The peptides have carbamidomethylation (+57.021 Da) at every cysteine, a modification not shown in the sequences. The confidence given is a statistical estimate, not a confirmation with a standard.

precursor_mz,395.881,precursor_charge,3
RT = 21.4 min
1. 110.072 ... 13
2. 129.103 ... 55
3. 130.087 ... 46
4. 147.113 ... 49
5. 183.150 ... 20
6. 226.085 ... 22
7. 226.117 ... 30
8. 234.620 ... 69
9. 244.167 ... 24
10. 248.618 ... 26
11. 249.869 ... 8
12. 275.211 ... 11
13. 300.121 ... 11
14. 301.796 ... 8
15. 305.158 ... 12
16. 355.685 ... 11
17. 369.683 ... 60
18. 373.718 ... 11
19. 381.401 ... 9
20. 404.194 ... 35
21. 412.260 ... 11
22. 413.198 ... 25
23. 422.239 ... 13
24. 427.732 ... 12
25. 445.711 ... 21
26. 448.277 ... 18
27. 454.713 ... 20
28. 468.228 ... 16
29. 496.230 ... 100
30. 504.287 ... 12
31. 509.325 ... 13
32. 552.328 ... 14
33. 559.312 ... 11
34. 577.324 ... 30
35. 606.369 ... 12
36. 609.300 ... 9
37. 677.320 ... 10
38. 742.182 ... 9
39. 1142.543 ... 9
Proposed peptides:
- DRSHIESTLK: near certain
Formula: C49H84N16O18; Theoretical neutral mass: 1184.6149 Da; Intensity explained: 57%; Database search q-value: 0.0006; Order not shown by the fragments: D1-H4, T8-L9
Fragment annotation:
y1 +K: 147.113
y4 +STL: 448.277
y5 +E: 577.324
b4: 496.230
b4++: 248.618
b5 +I: 609.300
b5++: 305.158
b6++ +E: 369.683
b7++ +S: 413.198
y1-H2O: 129.103
y1-NH3: 130.087
y5-H2O: 559.312
b7-H2O++: 404.194
b8-H2O++: 454.713
immonium H: 110.072

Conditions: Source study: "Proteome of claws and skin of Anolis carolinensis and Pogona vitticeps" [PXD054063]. Species in the dataset: Anolis carolinensis and Pogona vitticeps. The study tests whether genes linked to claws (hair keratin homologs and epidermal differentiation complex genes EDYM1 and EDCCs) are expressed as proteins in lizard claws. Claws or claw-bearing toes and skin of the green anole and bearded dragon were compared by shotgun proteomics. Sample details: material: back skin. Protein digestion was performed with trypsin. Tandem mass spectra were obtained on Orbitrap Exploris 480 by means of HCD fragmentation.